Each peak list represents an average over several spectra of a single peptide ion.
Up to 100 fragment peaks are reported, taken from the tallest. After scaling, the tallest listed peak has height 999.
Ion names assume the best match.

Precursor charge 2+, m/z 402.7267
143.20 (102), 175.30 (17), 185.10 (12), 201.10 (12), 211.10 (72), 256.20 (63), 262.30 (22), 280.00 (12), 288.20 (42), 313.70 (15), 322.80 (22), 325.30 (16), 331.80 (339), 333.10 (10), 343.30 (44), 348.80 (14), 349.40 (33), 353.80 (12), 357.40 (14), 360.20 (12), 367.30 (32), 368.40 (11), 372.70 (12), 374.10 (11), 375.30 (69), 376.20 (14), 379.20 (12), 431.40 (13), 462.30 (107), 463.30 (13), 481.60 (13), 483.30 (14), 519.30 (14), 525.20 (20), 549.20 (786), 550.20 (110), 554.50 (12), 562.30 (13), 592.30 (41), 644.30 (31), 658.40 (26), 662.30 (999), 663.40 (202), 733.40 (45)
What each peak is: y(2) +DK (262.30); y(3) +I (375.30); y(4) +S (462.30); y(5) +S (549.20); y(6) +I (662.30); y(6)++ (331.80); y(7) +A (733.40); y(7)++ (367.30); b(2) +AA (143.20); b(3) +I (256.20); b(4) +S (343.30); b(7) +SID (658.40); y(6)-H2O (644.30); y(6)-H2O++ (322.80); y(3) iso1 (376.20); y(4) iso1 (463.30); y(5) iso1 (550.20); y(6) iso1 (663.40)
Interpretation: AAISSIDK - confident
Monoisotopic mass: 803.4389 Da
Explained intensity: 86%
Bond coverage: 7 of 7
From protein: L-cystine transport system permease protein TcyL (tcyL, P0AFT2)
Residues the ladder does not order: none

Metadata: Sample source (organism): Escherichia coli. Fragmentation = CID. Fragment masses are of low resolution, good to about 0.5 m/z.